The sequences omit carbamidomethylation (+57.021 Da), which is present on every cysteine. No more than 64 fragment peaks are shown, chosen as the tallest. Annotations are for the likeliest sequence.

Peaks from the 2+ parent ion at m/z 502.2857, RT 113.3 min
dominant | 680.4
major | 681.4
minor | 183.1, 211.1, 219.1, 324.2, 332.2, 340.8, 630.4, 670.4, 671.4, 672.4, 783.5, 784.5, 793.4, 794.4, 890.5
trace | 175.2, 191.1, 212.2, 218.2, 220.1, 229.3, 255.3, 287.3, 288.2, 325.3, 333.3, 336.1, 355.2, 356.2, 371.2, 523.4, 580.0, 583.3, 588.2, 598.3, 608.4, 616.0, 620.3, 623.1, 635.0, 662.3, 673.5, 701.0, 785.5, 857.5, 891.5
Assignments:
218.2 y2 +AK
583.3 y5 +SFM
680.4 y6 +P
340.8 y6++
793.4 y7 +L
890.5 y8 +P
211.1 b2 +LP
324.2 b3 +L
332.2 y3-NH3
183.1 a2
681.4 y6 13C
794.4 y7 13C
891.5 y8 13C
Putative IDs:
  LPLPSFMAK (confident)
Theoretical neutral mass: 1002.5572 Da
Error: -0.4 ppm
Bond coverage: 5 of 8
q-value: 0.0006
Taxon: Bdellovibrio bacteriovorus
Order taken from the database: S5-M7, A8-K9

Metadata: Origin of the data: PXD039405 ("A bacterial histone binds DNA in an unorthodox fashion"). Conditions of this sample: organism: Bdellovibrio bacteriovorus; material: cells; extract: sucrose gradient top fraction (soluble cytosolic proteins); method: LTQ Orbitrap Velos, CID, 120 min stepped gradient. The digest was prepared with trypsin. Fragmented by CID. Low-resolution MS/MS; allow 0.5 m/z on fragment masses.